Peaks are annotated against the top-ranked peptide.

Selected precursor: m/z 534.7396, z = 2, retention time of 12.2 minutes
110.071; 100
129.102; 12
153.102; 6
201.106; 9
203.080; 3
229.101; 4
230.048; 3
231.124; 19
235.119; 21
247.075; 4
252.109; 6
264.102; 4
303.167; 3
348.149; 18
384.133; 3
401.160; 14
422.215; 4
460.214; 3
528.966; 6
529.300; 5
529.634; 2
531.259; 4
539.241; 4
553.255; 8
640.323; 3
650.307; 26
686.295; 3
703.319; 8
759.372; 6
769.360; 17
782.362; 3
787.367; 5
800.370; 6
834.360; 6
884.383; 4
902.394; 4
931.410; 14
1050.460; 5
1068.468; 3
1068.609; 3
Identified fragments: 264.102 (y2 +NM), 401.160 (y3 +H), 703.319 (y6 +SSK), 834.360 (y7 +M), 931.410 (y8 +P), 235.119 (b2 +HP), 460.214 (b8 2+), 247.075 (y2-NH3), 384.133 (y3-NH3), 686.295 (y6-NH3), 348.149 (b3-H2O), 650.307 (b6-H2O), 787.367 (b7-H2O), 902.394 (b8-NH3), 1068.468 (precursor), 201.106 (int(PM-CO)), 229.101 (int(PM)), 252.109 (int(HN)), 303.167 (int(SSK)), 531.259 (int(PMSSK)), 110.071 (immonium H)
Leading candidate: HPMSSKHNM - 99%
PTMs: none
Elemental formula: C43H69N15O13S2
Matched intensity: 69%
Bonds covered: 6 of 8
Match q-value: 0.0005
Protein match: Mediator of RNA polymerase II transcription subunit 1 (MED1, Q15648)
Position in protein: 1338-1346
Protein's organism: Homo sapiens

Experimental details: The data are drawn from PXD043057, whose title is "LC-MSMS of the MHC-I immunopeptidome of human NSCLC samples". Sample: Homo sapiens. The sample: material: lung tumor tissue; clinical group: non-small cell lung carcinoma; extract: MHC class I immunoprecipitation (W6/32), eluted peptides. Enzyme: none (no digestion step). Acquisition was done on orbitrap.